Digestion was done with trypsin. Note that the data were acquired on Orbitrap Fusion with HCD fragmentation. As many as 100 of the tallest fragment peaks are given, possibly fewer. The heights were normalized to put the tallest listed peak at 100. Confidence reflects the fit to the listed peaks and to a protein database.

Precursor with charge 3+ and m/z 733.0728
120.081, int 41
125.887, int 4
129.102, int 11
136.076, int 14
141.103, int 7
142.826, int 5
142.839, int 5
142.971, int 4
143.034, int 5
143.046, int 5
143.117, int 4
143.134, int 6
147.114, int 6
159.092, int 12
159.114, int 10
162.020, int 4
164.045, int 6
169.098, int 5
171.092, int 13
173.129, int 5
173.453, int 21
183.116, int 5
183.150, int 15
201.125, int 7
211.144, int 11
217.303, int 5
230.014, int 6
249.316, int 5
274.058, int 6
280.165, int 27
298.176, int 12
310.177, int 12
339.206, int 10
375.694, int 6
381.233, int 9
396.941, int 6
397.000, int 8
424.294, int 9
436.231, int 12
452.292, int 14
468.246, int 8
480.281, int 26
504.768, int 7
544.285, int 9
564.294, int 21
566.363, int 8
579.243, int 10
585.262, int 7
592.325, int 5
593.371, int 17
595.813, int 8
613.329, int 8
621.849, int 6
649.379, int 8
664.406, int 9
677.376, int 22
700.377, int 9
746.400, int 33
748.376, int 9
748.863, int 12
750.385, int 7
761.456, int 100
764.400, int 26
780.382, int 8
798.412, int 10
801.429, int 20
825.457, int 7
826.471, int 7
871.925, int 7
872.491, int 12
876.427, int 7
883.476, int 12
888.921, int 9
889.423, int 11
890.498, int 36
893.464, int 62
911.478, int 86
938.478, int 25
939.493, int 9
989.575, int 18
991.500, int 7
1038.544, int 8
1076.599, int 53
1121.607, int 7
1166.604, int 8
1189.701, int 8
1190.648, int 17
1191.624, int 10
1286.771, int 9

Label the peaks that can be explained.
{"761.46": "y7+", "911.48": "b9+", "893.46": "b9-H2O+", "1076.60": "y10+", "120.08": "Imm-F", "890.50": "y8+", "746.40": "b8-H2O+", "280.17": "int(PLS-H2O)", "764.40": "b8+", "480.28": "y4+", "677.38": "b7+", "564.29": "b6+", "989.58": "y9+", "1190.65": "b12-H2O+", "593.37": "y5+", "183.15": "int(PL-CO)", "136.08": "Imm-Y", "452.29": "int(PALGI)", "872.49": "y8-H2O+", "310.18": "y2+", "298.18": "int(PLS)", "436.23": "b5+", "883.48": "a9+", "211.14": "int(PL)", "129.10": "y1-H2O+", "339.21": "int(PALG)", "1191.62": "b12-NH3+", "664.41": "y6+", "381.23": "y7++", "1189.70": "y11+", "649.38": "a7+", "595.81": "b12-H2O++", "1121.61": "b11+", "141.10": "int(PA-CO)", "504.77": "b10++", "201.13": "int(LS)", "991.50": "b10-NH3+", "147.11": "y1+", "173.13": "int(LS-CO)", "169.10": "int(PA)"}

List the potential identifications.
AGGLHQLSFPLSVEPALGIYK
Match probability: 99%
Lower-ranked matches: none